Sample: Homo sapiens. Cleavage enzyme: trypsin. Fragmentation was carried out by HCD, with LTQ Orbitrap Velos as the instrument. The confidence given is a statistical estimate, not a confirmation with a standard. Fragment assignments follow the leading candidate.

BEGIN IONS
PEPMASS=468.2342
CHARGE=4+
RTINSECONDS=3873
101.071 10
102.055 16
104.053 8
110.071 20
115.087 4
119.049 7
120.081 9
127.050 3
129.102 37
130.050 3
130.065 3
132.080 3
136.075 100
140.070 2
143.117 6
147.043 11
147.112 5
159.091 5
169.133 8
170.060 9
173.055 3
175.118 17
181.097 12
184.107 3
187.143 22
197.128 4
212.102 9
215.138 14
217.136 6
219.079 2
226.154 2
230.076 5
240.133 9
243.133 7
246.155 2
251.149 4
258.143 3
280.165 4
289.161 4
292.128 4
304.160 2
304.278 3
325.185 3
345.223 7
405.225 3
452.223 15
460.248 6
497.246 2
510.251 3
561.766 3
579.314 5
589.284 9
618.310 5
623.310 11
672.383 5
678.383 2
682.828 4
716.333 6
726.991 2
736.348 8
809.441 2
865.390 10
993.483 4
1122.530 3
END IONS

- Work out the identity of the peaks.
  175.118,y(1) +R
289.161,y(2) +N
452.223,y(3) +Y
589.284,y(4) +H
736.348,y(5) +F
865.390,y(6) +E
993.483,y(7) +K
497.246,y(7)^2
1122.530,y(8) +E
561.766,y(8)^2
618.310,y(9)^2 +L
682.828,y(10)^2 +E
292.128,b(2) +YQ
187.143,int. TL-28
197.128,int. TL-18
215.138,int. TL
240.133,int. EK-18
243.133,int. LE
258.143,int. EK
101.071,immonium Q
102.055,immonium E
110.071,immonium H
120.081,immonium F
136.075,immonium Y

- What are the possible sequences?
  YQTLELEKEFHYNR 99%

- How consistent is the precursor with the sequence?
  Theoretical m/z = 468.2337, thus error = +1.1 ppm.

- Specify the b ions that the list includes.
  b2.

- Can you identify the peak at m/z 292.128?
  The m/z 292.128 peak is b(2), meaning the first 2 residues (YQ), charge 1+.